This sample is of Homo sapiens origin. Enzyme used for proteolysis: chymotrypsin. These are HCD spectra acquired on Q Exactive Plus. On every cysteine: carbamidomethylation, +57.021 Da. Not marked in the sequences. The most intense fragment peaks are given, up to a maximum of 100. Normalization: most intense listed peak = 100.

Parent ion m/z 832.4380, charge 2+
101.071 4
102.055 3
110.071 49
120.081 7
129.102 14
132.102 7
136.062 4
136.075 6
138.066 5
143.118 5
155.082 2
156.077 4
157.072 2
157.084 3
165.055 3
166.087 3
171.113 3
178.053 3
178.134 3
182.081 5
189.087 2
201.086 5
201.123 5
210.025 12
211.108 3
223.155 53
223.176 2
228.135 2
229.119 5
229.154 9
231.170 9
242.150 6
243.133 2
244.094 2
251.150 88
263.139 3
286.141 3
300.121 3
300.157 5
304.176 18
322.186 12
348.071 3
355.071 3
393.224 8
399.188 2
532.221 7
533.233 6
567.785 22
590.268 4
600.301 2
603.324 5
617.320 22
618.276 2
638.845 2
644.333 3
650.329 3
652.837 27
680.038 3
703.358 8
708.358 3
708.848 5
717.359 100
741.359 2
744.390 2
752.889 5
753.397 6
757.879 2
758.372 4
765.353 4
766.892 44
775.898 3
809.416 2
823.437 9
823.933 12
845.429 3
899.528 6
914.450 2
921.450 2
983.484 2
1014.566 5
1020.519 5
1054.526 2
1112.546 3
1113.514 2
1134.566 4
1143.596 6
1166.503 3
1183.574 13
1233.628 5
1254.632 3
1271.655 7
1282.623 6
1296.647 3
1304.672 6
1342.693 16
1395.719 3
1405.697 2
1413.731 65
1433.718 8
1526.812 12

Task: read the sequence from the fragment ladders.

The precursor ion (m/z 832.4380, charge 2+) has a neutral mass of 1662.861 Da.

y ions: C-terminus first, starting mass water plus a proton (19.018):
y1 132.102: +113.084 = L/I
y2 231.170: +99.068 = V
y ion 899.528: +668.358 = an unassigned stretch
y ion 1014.566: +115.038 = D
y ion 1143.596: +129.030 = E
y ion 1271.655: +128.059 = Q
y ion 1342.693: +71.038 = A
y ion 1413.731: +71.038 = A
y ion 1526.812: +113.081 = L/I
Remaining mass between the last y ion and MH+: 137.06 = H

Series: b; read from: N-terminus; start: a proton (1.007):
b2 251.150: +250.143 = a mass that would fit H + L/I
b3 322.186: +71.036 = A
b4 393.224: +71.038 = A
b6 650.329: +257.105 = a mass that would fit A + W, or E + Q
b7 765.353: +115.024 = D
b8 921.450: +156.097 = R
b9 1020.519: +99.069 = V
b10 1134.566: +114.047 = N
b11 1233.628: +99.062 = V
b12 1304.672: +71.044 = A
b13 1433.718: +129.046 = E
From: last b ion; to: whole peptide (MH+ - H2O); difference: 212.14 = a mass that would fit L/I + V

HLAAQEDRVNVAEVL is the matched peptide, and its calculated mass is 1662.869 Da. Note that the steps do not separate L from I.

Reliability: confident, 99%
Fragment matches:
132.102	y1
231.170	y2
899.528	y8
1014.566	y9
1143.596	y10
1271.655	y11
1342.693	y12
1413.731	y13
1526.812	y14
251.150	b2
322.186	b3
393.224	b4
650.329	b6
765.353	b7
921.450	b8
1020.519	b9
1134.566	b10
567.785	b10++
1233.628	b11
617.320	b11++
1304.672	b12
652.837	b12++
1433.718	b13
717.359	b13++
766.892	b14++
1254.632	y11-NH3
1395.719	y13-H2O
304.176	b3-H2O
708.358	b13-H2O++
708.848	b13-NH3++
757.879	b14-H2O++
758.372	b14-NH3++
223.155	a2
823.437	prec-H2O++
823.933	prec-NH3++
143.118	internal VA-CO
171.113	internal VA
201.086	internal AE
201.123	internal EV-CO
211.108	internal EV-H2O
229.119	internal EV
300.157	internal VAE
101.071	imm. Q
102.055	imm. E
110.071	imm. H